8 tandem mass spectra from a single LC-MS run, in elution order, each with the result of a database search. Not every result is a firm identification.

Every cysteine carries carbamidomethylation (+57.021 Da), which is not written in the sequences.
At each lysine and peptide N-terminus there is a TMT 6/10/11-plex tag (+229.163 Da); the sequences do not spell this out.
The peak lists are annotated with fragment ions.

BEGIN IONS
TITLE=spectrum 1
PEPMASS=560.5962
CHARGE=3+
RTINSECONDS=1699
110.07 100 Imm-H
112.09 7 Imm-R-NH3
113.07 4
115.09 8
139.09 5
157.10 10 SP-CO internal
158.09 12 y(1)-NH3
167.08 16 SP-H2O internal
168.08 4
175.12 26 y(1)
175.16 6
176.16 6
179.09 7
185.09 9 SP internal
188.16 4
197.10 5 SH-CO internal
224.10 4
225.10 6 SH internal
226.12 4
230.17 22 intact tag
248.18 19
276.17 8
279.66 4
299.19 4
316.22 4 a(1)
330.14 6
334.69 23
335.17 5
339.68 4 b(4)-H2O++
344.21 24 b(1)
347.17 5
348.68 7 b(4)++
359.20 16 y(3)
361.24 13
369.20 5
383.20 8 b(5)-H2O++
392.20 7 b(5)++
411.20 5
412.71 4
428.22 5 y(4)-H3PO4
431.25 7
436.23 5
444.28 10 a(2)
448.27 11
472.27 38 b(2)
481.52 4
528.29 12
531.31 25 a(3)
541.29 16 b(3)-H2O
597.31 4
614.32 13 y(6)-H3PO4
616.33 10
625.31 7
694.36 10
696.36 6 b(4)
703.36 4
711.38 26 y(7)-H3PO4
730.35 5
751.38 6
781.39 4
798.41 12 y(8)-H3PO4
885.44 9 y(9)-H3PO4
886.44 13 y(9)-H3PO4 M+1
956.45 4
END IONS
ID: NQSHSSPSVS[+79.9663]PSR selected as M+1, moderate, 65%
Neutral mass: 1678.767 Da (M+1 peak)

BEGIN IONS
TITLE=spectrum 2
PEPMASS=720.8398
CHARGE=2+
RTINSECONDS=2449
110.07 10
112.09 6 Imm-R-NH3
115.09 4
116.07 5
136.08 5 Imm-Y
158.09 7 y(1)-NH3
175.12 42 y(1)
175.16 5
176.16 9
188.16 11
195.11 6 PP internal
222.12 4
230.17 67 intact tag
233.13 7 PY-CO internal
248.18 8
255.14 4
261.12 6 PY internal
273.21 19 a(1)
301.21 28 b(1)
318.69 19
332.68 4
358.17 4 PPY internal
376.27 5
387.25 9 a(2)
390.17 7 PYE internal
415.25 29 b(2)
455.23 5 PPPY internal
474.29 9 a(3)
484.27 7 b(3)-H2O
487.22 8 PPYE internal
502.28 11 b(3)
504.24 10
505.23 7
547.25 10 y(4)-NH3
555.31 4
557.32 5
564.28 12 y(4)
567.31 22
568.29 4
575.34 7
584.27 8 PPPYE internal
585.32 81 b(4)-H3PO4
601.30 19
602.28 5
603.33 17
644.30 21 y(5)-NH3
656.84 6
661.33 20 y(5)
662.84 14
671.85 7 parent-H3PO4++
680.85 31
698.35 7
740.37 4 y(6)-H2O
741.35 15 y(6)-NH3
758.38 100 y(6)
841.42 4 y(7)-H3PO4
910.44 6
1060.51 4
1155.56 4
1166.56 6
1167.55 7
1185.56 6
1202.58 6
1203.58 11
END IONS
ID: ANST[+79.9663]PPPYER, very strong, 98%
Modified residues: phosphorylation on T4
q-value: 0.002
Neutral mass: 1439.665 Da

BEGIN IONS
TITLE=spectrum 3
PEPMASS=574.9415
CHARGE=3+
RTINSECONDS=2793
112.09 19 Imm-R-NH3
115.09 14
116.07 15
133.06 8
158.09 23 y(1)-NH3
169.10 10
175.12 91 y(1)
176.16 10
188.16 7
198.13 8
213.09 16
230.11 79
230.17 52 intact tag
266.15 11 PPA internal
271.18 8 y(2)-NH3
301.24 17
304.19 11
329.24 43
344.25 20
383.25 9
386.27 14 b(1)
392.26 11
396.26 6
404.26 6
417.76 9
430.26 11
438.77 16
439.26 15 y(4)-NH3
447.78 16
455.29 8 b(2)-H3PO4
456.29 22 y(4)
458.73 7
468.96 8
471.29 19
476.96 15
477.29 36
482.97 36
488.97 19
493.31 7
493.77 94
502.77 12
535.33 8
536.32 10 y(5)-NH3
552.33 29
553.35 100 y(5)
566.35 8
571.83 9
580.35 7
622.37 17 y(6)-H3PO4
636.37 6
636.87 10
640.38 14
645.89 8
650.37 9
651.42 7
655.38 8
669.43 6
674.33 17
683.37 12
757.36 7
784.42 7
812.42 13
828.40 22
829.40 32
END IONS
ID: RS[+79.9663]LT[+79.9663]RS[+79.9663]PPAIR, strong, 90%
Modified residues: phosphorylation on S2, phosphorylation on T4 and phosphorylation on S6
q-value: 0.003
Neutral mass: 1721.803 Da

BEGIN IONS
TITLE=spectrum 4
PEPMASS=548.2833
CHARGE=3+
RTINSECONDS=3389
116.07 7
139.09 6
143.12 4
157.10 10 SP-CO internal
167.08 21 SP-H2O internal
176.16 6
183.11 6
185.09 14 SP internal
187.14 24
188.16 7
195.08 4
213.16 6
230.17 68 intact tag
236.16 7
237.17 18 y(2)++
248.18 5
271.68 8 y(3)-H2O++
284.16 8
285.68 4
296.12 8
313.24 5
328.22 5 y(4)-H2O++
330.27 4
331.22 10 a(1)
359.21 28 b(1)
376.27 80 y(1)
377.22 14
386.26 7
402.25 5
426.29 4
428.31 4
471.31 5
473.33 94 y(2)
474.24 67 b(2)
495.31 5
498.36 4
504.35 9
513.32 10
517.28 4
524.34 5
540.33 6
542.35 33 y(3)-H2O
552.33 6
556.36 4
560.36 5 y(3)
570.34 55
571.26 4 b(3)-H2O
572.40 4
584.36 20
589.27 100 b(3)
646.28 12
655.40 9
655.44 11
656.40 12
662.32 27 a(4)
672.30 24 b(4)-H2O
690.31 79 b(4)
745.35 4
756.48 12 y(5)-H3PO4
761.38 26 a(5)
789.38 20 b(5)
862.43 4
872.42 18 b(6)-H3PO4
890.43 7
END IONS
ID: EN[+0.9840]DTVT[+79.9663]ISPK, weak, 45%
Neutral mass: 1641.828 Da

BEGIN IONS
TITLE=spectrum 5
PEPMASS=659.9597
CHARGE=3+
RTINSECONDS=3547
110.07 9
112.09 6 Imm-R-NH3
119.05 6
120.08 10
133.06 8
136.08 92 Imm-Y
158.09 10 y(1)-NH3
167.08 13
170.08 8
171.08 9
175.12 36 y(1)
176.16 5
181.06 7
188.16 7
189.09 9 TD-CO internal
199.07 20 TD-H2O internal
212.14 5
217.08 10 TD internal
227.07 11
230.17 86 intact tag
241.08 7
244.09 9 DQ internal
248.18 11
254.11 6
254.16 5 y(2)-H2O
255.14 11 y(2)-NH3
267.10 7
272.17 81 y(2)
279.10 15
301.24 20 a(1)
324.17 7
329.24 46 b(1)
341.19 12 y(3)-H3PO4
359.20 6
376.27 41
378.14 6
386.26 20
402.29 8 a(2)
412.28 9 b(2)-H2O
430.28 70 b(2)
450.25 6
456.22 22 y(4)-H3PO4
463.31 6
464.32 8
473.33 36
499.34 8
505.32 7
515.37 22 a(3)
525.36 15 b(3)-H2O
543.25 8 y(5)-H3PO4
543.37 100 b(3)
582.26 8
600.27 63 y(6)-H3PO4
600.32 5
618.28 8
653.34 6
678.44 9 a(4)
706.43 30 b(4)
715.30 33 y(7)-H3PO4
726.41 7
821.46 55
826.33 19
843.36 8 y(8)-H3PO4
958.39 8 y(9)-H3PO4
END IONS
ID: VTLYNTDQDGSDS[+79.9663]PR selected as M+1, strong, 90%
Modified residues: phosphorylation on S13
Neutral mass: 1976.857 Da (M+1 peak)

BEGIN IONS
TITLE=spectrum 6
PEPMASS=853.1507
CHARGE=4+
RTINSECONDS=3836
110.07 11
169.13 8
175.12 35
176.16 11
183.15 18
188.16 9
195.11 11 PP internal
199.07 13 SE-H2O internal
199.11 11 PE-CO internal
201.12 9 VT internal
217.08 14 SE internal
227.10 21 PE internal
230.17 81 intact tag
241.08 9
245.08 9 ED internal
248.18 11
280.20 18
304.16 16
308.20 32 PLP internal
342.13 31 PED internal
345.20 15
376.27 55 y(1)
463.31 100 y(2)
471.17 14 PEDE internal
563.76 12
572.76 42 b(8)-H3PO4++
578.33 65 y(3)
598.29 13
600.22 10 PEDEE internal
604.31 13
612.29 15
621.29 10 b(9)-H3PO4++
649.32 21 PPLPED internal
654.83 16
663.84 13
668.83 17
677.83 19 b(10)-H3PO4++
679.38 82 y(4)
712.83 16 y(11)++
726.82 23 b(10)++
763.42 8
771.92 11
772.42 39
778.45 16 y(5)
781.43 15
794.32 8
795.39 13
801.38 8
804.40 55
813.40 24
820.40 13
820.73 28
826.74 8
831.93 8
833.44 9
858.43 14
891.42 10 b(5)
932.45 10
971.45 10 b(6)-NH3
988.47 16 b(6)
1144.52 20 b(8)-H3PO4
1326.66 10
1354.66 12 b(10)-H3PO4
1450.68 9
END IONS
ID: ERECSPS[+79.9663]SPLPPLPEDEEGSEVTN[+0.9840]SK, strong, 90%
Modified residues: phosphorylation on S7 and deamidation on N24
Neutral mass: 3408.574 Da

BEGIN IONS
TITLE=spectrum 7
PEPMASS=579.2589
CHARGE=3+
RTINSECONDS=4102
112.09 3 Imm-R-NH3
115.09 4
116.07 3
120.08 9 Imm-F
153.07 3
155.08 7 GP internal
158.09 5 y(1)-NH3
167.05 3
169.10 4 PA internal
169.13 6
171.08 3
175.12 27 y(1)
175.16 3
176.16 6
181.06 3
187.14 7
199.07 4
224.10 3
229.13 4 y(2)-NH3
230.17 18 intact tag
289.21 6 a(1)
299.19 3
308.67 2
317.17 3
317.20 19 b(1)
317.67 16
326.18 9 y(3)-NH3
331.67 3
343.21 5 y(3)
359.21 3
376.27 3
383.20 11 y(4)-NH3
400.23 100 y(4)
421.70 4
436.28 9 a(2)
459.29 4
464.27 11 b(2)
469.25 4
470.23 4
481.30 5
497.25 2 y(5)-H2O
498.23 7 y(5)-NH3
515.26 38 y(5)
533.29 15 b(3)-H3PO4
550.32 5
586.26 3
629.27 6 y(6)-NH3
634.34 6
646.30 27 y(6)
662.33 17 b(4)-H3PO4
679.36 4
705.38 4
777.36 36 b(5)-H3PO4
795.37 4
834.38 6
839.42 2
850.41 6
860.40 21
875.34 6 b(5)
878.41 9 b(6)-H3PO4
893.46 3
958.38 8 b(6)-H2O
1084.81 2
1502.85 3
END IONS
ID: SFS[+79.9663]EDTLMDGPAR selected as M+1, very strong, 99%
Modified residues: phosphorylation on S3
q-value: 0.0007
Neutral mass: 1734.755 Da (M+1 peak)

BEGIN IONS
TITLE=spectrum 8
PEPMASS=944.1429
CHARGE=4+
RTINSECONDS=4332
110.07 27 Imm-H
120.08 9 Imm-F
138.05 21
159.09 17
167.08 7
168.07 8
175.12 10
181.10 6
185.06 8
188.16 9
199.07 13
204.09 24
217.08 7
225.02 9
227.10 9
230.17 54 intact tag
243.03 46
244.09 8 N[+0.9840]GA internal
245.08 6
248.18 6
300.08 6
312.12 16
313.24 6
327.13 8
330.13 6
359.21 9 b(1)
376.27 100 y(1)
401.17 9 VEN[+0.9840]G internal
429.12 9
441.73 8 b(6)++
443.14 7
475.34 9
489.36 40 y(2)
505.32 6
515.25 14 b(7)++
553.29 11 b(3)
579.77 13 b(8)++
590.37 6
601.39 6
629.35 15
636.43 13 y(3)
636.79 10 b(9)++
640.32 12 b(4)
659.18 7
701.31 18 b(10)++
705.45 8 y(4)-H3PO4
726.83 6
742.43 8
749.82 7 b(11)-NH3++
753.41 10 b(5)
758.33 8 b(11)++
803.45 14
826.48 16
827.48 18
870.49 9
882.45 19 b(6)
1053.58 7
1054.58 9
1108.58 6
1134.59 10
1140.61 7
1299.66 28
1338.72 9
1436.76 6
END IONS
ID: EGHSLEM[+15.9949]ENENLVEN[+0.9840]GADS[+79.9663]DEDDNS[+79.9663]FLK selected as M+1, moderate, 65%; else EGHSLEM[+15.9949]ENENLVENGADS[+79.9663]DEDDNS[+79.9663]FLK selected as M+2, very weak, 15%; else EGHSLEM[+15.9949]ENENLVENGADS[+79.9663]DEDDN[+0.9840]S[+79.9663]FLK selected as M+1, very weak, 5%
Neutral mass: 3772.542 Da (M+1 peak)

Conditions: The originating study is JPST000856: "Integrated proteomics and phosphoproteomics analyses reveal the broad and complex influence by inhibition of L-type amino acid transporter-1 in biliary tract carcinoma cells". Species of origin: Homo sapiens. Experimental condition: strain: KKU-213; material: biliary tract cancer cells; extract: IMAC phosphopeptide enrichment. enzyme=trypsin. The instrument was Q Exactive.